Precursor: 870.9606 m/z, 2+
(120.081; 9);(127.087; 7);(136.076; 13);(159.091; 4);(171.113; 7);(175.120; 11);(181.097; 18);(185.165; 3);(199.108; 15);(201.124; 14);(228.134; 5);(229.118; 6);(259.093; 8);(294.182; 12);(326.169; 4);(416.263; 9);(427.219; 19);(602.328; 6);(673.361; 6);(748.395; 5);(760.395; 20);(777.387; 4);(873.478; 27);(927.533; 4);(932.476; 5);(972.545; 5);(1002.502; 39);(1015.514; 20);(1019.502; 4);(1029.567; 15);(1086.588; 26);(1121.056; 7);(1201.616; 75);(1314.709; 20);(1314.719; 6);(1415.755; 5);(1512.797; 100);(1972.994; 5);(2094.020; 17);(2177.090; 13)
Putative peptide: DIPTLN[Deamidated]GGVLSAADLQR, probability 0.99
Modified residues: deamidation on N6
Theoretical neutral mass: 1739.9054 Da
Error: +0.7 ppm
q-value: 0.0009
Measured neutral mass: 1739.907 Da
Peak assignments:
m/z 171.113: internal PT-CO
m/z 175.120: y1
m/z 181.097: internal PT-H2O
m/z 199.108: internal PT
m/z 201.124: a2
m/z 229.118: b2
m/z 326.169: b3
m/z 416.263: y3
m/z 427.219: b4
m/z 602.328: y5
m/z 673.361: y6
m/z 748.395: y15-NH3^2
m/z 760.395: y7
m/z 873.478: y8
m/z 972.545: y9
m/z 1029.567: y10
m/z 1086.588: y11
m/z 1201.616: y12
m/z 1314.709: y13
m/z 1415.755: y14
m/z 1512.797: y15

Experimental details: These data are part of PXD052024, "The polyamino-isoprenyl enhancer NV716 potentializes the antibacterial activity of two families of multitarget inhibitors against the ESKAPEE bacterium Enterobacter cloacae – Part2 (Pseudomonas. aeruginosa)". This one is from Pseudomonas aeruginosa BWHPSA046. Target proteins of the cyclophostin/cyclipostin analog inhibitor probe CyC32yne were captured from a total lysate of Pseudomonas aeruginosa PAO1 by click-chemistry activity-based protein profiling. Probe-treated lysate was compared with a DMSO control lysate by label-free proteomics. Sample conditions: strain: PAO1; material: total cell lysate; extract: streptavidin enrichment of desthiobiotin-clicked proteins. Proteolysis: trypsin. Spectra were acquired on Q Exactive Plus. Note that fragments of known charge are reported as if singly charged.